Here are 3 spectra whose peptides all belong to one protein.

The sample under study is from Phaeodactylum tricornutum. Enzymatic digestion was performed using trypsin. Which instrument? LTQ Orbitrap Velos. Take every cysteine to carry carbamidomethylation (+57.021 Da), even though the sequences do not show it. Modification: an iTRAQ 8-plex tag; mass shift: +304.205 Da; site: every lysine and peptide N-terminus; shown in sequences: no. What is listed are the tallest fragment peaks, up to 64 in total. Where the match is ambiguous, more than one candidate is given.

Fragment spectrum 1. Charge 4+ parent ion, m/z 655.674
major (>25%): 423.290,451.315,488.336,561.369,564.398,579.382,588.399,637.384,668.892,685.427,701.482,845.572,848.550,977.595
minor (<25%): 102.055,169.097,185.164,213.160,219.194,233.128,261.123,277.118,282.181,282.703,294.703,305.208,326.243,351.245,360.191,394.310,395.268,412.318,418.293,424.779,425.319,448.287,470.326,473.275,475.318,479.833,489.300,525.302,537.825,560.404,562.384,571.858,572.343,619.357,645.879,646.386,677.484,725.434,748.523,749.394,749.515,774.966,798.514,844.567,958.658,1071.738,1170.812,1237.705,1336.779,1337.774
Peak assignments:
y5	845.572
y1	451.315
b4	701.482
y5++	423.290
b3	588.399
b6	977.595
y2	564.398
PYVIVL internal	685.427
b5	848.550
PYV internal	360.191
y3	677.484
PYVIV internal	572.343
PA internal	169.097
LPA internal	282.181
b2	475.318
PYVI internal	473.275
PY internal	261.123
y6	958.658
FE internal	277.118
b8	1237.705
y4	748.523
b9 isotope	1337.774
b9	1336.779
PY-CO internal	233.128
y7	1071.738
VI internal	213.160
b1	418.293
imm(E)	102.055
IVL internal	326.243
y8	1170.812
a3	560.404
y6++	479.833
y2++	282.703
VI-CO internal	185.164
Possible identities:
1) LGLLFEPYVIVLLPALLK (prob. 99%)

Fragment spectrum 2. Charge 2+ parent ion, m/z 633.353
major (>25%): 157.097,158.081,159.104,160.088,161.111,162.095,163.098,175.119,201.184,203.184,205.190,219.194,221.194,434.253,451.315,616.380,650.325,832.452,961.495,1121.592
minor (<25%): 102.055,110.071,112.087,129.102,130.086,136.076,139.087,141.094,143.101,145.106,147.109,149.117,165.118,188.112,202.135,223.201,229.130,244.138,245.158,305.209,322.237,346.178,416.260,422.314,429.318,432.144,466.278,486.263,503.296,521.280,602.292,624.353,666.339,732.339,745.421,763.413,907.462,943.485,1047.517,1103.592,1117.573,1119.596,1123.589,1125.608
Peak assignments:
y1	175.119
y8	832.452
b1	434.253
b3	650.325
y6	616.380
b6	907.462
y5	503.296
y2-NH3	229.130
imm(E)	102.055
imm(R-NH3)	112.087
y4	416.260
y7	745.421
b2	521.280
p-H2O++	624.353
b4	763.413
y5-NH3	486.263
Possible identities:
1) ESEISGLAR (prob. 99%)

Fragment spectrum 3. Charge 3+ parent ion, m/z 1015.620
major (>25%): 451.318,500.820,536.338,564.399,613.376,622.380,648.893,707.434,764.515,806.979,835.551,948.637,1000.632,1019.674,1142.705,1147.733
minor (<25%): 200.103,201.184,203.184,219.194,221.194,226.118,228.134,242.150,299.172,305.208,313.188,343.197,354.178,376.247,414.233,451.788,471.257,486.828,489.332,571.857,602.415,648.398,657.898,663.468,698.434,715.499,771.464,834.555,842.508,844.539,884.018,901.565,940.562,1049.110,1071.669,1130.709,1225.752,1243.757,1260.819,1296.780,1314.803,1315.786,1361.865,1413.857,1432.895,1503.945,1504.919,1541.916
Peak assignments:
y2	564.399
y1	451.318
y5	835.551
y4	764.515
b7	1000.632
y8	1147.733
y7	1019.674
y6	948.637
b9	1142.705
b12	1413.857
y3	663.468
b8	1071.669
b6	901.565
b3	602.415
b4	715.499
b11-H2O	1296.780
b5	844.539
b10	1243.757
y10	1361.865
b2	489.332
y9	1260.819
QA internal	200.103
b1	376.247
b13	1541.916
AVQ internal	299.172
y11	1432.895
y8-NH3	1130.709
b10-H2O	1225.752
TLQ internal	343.197
LQA internal	313.188
y12	1503.945
ATLQ internal	414.233
VQ internal	228.134
LQ internal	242.150
Possible identities:
1) AIIIEGVAATAVQAATLQALATVLK (prob. 99%)

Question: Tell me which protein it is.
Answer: TOG domain-containing protein (PHATRDRAFT_49748, B7GBS0).